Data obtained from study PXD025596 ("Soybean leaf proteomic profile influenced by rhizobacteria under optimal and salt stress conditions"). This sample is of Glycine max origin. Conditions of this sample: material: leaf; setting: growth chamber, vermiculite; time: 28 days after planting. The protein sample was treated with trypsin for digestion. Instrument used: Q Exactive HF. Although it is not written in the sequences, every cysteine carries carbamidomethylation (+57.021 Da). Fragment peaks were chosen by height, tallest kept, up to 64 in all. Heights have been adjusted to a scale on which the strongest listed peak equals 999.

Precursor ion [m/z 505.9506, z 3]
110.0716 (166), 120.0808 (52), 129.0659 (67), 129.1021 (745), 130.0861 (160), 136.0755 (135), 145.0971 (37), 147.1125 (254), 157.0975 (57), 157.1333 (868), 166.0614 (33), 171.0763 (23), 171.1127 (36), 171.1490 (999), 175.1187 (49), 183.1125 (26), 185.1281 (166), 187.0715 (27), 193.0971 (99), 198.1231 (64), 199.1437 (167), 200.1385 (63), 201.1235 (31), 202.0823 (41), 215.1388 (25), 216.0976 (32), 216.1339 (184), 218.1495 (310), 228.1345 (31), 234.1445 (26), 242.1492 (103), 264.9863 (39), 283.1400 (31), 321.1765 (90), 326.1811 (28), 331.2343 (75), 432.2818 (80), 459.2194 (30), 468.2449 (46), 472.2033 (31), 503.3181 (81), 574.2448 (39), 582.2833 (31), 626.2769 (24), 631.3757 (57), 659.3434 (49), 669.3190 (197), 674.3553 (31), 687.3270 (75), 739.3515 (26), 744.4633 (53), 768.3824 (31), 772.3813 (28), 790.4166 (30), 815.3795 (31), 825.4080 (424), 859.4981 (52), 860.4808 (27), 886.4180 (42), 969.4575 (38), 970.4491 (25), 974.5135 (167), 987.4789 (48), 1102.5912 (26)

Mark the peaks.
147.1125 -> y1 +K; 218.1495 -> y2 +A; 331.2343 -> y3 +I; 432.2818 -> y4 +T; 503.3181 -> y5 +A; 631.3757 -> y6 +Q; 744.4633 -> y7 +L; 974.5135 -> y9 +DD; 199.1437 -> b2 +VV; 772.3813 -> b8; 129.1021 -> y1-H2O; 130.0861 -> y1-NH3; 200.1385 -> y2-H2O; 201.1235 -> y2-NH3; 171.1490 -> a2; 216.0976 -> internal GAS; 228.1345 -> internal VGA; 472.2033 -> internal DDLQ

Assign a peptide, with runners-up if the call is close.
VVGASKDDLQATIAK (near certain)
Further peaks fit a co-eluting peptide: AIGVSNFSSK (2+, m/z 505.27): 185.1281 -> b2; 234.1445 -> y2; 242.1492 -> b3; 321.1765 -> y3; 468.2449 -> y4; 582.2833 -> y5; 669.3190 -> y6; 768.3824 -> y7; 825.4080 -> y8